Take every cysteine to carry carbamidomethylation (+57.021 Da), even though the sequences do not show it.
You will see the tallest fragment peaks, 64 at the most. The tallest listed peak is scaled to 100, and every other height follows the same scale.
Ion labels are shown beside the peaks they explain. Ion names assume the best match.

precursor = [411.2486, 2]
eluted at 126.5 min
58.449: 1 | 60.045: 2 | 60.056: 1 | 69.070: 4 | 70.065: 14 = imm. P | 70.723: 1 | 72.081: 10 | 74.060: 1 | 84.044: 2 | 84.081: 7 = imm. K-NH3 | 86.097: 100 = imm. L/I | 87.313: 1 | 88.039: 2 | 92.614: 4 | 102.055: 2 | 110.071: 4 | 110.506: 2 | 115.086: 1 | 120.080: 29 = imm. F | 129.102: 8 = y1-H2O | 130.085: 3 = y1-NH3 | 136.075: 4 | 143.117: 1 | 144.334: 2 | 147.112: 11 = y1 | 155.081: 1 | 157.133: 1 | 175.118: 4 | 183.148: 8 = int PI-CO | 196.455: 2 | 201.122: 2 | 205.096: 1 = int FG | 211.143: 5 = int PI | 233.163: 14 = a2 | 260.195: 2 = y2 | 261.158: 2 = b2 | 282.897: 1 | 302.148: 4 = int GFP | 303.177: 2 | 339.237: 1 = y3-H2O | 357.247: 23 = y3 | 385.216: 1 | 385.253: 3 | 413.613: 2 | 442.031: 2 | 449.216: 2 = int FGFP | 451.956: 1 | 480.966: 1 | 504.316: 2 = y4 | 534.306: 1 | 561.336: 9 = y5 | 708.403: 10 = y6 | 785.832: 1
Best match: IFGFPIK
How sure: low
Could also be: LFGFPIK (low)
The I/L forms fit the peaks equally well.
Precursor neutral mass: 820.483 Da

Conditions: Organism(s): Sparus aurata. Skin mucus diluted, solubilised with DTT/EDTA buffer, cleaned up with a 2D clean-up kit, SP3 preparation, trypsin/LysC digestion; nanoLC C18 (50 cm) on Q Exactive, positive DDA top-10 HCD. Recorded for this sample: material: skin mucus; treatment: hypoxia. The digest was prepared with trypsin. Run on Q Exactive.